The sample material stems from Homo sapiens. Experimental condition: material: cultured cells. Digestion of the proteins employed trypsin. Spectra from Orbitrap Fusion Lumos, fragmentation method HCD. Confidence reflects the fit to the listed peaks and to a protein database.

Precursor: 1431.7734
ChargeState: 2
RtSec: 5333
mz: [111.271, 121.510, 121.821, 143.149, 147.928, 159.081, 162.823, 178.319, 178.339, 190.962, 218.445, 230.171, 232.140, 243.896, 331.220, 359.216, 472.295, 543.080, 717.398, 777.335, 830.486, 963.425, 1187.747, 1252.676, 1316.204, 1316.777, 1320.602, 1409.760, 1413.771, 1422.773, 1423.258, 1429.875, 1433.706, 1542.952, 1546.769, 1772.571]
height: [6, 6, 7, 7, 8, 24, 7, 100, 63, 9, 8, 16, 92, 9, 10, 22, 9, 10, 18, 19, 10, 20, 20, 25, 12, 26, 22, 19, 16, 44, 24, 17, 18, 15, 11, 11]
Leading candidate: [+229.1629]-ELSGTIK[+229.1629]EILGTAQSVGC[+57.0215]NVDGR, very strong
Molecular formula: C115[13C]8H210N32[15N]2O41S; Monoisotopic mass: 2861.5323 Da; Precursor mass error: -0.0 ppm; Intensity explained: 59%; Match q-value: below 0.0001; Neutral mass: 2861.532 Da
Interpreted peaks: 230.171 = whole tag | 232.140 = y2 | 331.220 = a1 | 359.216 = b1 | 472.295 = b2 | 717.398 = b5 | 777.335 = y7 | 830.486 = b6 | 963.425 = y9 | 1187.747 = b7 | 1252.676 = y22^2 | 1316.204 = b21^2 | 1316.777 = b8 | 1320.602 = y13 | 1422.773 = precursor-H2O^2 | 1423.258 = precursor-NH3^2 | 1429.875 = b9 | 1433.706 = y14 | 1542.952 = b10 | 1546.769 = y15